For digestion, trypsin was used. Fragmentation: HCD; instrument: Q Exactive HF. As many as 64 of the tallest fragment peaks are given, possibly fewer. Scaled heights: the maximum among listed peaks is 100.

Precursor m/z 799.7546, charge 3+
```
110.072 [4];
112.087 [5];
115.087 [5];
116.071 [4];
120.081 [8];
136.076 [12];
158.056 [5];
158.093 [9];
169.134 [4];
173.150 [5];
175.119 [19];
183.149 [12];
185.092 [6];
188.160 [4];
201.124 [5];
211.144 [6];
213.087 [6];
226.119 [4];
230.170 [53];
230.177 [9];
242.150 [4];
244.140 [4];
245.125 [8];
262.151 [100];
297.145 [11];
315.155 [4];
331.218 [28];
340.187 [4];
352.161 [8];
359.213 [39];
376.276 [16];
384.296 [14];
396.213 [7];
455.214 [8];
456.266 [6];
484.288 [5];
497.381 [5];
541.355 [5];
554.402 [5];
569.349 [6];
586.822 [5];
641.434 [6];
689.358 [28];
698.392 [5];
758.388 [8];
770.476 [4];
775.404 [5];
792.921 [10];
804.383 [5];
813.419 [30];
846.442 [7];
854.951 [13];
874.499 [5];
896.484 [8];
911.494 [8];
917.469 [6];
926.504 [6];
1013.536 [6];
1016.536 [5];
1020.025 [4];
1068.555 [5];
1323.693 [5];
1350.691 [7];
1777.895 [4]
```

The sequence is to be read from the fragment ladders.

The precursor ion (m/z 799.7546, charge 3+) has a neutral mass of 2396.242 Da.

y ladder, starting at 19.018 for water plus a proton, read from the C-terminus:
y1 175.119: +156.101 = R
y2 262.151: +87.032 = S
y? 689.358: +427.207 = a gap of unknown composition
y? 804.383: +115.025 = D
y? 917.469: +113.086 = L/I
y? 1016.536: +99.067 = V
Step from the last y ion to MH+: 1380.71 = a gap of unknown composition

Series: b; read from: N-terminus; start: a proton (1.007):
b1 359.213: +358.206 = E with the terminal +229.16
b2 456.266: +97.053 = P
b3 569.349: +113.083 = L/I
b4 698.392: +129.043 = E
b5 813.419: +115.027 = D
b6 926.504: +113.085 = L/I
b7 1013.536: +87.032 = S

Across the two ladders, b 1013.536 to the complement of y 1016.536: 368.18 = a gap of unknown composition

From these steps alone: (+229.16)-EPLEDLS[368.18 Da]VLD[427.207 Da]SR. L stands for leucine or isoleucine, which have the same mass.

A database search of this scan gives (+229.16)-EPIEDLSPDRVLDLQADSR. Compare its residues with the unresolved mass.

368.18: PDR, 368.181 by calculation
427.207: LQAD, 427.207 by calculation
Peptide mass: 2396.239 Da (calculated).

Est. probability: 0.99
Identified fragments: 112.087 = R-NH3 immonium, 158.093 = y1-NH3+, 175.119 = y1+, 183.149 = int PI-CO, 185.092 = int SP, 201.124 = int LS, 211.144 = int PI, 213.087 = int PD, 230.170 = cleaved tag, 242.150 = int LQ, 244.140 = y2-H2O+, 245.125 = y2-NH3+, 262.151 = y2+, 331.218 = a1+, 340.187 = int PIE, 359.213 = b1+, 455.214 = int PIED, 456.266 = b2+, 484.288 = int DRVL, 541.355 = a3+, 569.349 = b3+, 586.822 = y10++, 689.358 = y6+, 698.392 = b4+, 792.921 = y14++, 804.383 = y7+, 813.419 = b5+, 846.442 = b13-NH3++, 854.951 = b13++, 911.494 = b14++, 917.469 = y8+, 926.504 = b6+, 1013.536 = b7+, 1016.536 = y9+, 1020.025 = y18++, 1068.555 = b17++